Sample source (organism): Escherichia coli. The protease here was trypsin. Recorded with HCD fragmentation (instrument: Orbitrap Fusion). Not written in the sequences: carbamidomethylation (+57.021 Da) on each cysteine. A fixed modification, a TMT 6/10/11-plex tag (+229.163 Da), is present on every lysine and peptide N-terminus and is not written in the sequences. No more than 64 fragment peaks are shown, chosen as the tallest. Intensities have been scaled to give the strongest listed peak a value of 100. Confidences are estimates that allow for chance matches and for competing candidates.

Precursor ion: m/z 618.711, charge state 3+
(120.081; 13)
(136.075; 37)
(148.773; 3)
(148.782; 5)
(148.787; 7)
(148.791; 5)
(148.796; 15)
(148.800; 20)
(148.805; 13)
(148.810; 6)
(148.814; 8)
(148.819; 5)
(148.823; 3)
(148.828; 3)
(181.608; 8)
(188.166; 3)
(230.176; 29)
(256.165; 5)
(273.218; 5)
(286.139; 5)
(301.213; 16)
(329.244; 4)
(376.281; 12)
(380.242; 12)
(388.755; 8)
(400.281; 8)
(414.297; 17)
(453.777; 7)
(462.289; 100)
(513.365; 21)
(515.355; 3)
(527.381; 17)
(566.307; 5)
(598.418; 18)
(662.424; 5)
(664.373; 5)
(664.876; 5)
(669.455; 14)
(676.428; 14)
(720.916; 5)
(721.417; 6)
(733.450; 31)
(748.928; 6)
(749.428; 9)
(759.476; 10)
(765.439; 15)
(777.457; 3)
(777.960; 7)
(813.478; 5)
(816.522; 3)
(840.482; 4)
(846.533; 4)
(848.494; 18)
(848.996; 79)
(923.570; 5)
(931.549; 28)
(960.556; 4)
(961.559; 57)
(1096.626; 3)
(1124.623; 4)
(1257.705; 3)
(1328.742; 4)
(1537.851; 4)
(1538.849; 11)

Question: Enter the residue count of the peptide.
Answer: 12 residues.

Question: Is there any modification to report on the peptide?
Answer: No reportable modification.

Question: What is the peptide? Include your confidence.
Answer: ALLAAFDFPFRK - very strong

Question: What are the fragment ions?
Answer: y1 (376.281); y4²⁺ (388.755); y5 (923.570); y5²⁺ (462.289); y9²⁺ (664.373); y10²⁺ (720.916); y11²⁺ (777.457); b1 (301.213); b2 (414.297); b3 (527.381); b4 (598.418); b5 (669.455); b6 (816.522); b7 (931.549); y2-NH3 (515.355); y3-NH3 (662.424); y4-NH3 (759.476); y4-NH3²⁺ (380.242); y5-NH3²⁺ (453.777); a1 (273.218); internal-LAA (256.165); immonium F (120.081); y9²⁺ isotope (664.876); y10²⁺ isotope (721.417)

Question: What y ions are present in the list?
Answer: y1, y4, y5, y9, y10 and y11.